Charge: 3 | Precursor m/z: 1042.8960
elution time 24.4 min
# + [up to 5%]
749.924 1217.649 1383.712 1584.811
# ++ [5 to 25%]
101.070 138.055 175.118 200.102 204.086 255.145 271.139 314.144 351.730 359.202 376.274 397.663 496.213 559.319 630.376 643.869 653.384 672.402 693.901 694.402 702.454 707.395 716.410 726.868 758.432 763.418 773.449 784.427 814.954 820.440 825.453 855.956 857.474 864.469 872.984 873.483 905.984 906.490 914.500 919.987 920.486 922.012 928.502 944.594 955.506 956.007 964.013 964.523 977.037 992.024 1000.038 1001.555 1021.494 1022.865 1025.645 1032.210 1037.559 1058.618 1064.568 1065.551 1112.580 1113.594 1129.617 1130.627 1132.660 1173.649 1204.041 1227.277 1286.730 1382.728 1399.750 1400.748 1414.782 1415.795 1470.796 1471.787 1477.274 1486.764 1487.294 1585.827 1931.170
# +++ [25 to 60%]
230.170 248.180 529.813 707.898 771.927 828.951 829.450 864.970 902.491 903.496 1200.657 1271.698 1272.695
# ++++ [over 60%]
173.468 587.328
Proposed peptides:
1. (+229.16)-K(+229.16)DQLDDIQQNAQAAQVETLSISPR [99%]
PTMs: a TMT 6/10/11-plex tag on the N-terminus and a TMT 6/10/11-plex tag on K1 | Molecular formula: C127[13C]8H226N36[15N]2O46 | Mass error: -1.9 ppm | Matched intensity: 60% | Bond coverage: 18 of 23 | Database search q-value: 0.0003 | Species: Chaetomium thermophilum | Observed mass: 3125.666 Da | Order not shown by the fragments: K1-D2, Q3-D5, S20-I21, S22-P23
Interpreted peaks: 101.070 (immonium Q) | 175.118 (y1) | 200.102 (internal-AQ) | 230.170 (cleaved tag) | 255.145 (y2-NH3) | 271.139 (internal-AQA) | 314.144 (internal-QNA) | 351.730 (b2²⁺) | 359.202 (y3) | 529.813 (b5²⁺) | 559.319 (y5) | 587.328 (b6²⁺) | 643.869 (b7²⁺) | 672.402 (y6) | 702.454 (b2) | 707.898 (b8²⁺) | 763.418 (b9-NH3²⁺) | 771.927 (b9²⁺) | 773.449 (y7) | 820.440 (b10-NH3²⁺) | 828.951 (b10²⁺) | 855.956 (b11-NH3²⁺) | 864.469 (b11²⁺) | 864.970 (b11²⁺ M+1) | 902.491 (y8) | 903.496 (y8 M+1) | 919.987 (b12-NH3²⁺) | 920.486 (b12-NH3²⁺ M+1) | 928.502 (b12²⁺) | 955.506 (b13-NH3²⁺) | 956.007 (b13-NH3²⁺ M+1) | 964.013 (b13²⁺) | 1001.555 (y9) | 1058.618 (b5) | 1112.580 (y10-NH3) | 1129.617 (y10) | 1130.627 (y10 M+1) | 1173.649 (b6) | 1200.657 (y11) | 1271.698 (y12) | 1272.695 (y12 M+1) | 1286.730 (b7) | 1382.728 (y13-NH3) | 1399.750 (y13) | 1400.748 (y13 M+1) | 1414.782 (b8) | 1470.796 (y14) | 1471.787 (y14 M+1)

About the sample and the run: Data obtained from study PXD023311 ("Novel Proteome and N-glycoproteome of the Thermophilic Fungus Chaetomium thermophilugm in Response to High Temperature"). The sample is from Thermochaetoides thermophila. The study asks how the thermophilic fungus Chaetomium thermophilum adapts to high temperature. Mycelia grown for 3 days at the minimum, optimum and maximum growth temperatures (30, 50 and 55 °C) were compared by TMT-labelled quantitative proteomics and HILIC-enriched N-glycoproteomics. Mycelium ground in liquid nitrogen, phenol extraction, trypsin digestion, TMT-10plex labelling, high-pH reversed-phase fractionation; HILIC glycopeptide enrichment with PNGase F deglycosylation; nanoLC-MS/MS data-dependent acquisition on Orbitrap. Experimental condition: strain: CGMCC 3.17990; material: mycelium; medium: CCM medium; time: 3 days growth; temperature: 30, 50 and 55 °C mixed in one TMT set; fraction: 18. The peptides come from proteins digested with trypsin. Instrument: Q Exactive Plus; fragmentation: HCD.